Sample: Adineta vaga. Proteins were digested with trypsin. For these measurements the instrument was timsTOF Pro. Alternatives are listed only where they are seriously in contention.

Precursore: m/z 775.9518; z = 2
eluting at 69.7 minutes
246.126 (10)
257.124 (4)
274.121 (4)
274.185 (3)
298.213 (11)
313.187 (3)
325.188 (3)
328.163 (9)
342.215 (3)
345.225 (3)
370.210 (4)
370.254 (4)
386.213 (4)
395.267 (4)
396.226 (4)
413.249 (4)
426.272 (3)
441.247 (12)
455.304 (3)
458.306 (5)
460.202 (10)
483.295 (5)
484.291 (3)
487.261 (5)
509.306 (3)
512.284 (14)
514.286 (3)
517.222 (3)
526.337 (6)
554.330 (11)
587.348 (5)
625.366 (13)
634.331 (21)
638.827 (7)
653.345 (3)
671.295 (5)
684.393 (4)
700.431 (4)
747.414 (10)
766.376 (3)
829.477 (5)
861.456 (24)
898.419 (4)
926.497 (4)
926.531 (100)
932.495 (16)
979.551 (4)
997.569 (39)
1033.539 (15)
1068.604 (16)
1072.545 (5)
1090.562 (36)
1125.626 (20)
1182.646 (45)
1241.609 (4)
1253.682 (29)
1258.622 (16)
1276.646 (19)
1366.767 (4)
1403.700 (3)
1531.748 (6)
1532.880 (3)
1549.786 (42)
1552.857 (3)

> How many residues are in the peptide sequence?
16 residues.

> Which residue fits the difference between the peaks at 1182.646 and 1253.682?
That is a gap of 71.036, so it matches alanine (A) (residue mass 71.037).

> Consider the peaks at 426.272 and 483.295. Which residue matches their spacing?
The gap equals 57.023 and corresponds to glycine (G), which has a residue mass of 57.021.

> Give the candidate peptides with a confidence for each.
ALIAGGAAPEIELAVR
ID confidence: very strong

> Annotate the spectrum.
257.124 internal AGGA, 274.185 y2, 298.213 b3, 345.225 y3, 426.272 b5, 458.306 y4, 483.295 b6, 526.337 a7, 554.330 b7, 587.348 y5, 625.366 b8, 700.431 y6, 829.477 y7, 926.531 y8, 979.551 y9-H2O, 997.569 y9, 1068.604 y10, 1125.626 y11, 1182.646 y12, 1253.682 y13, 1366.767 y14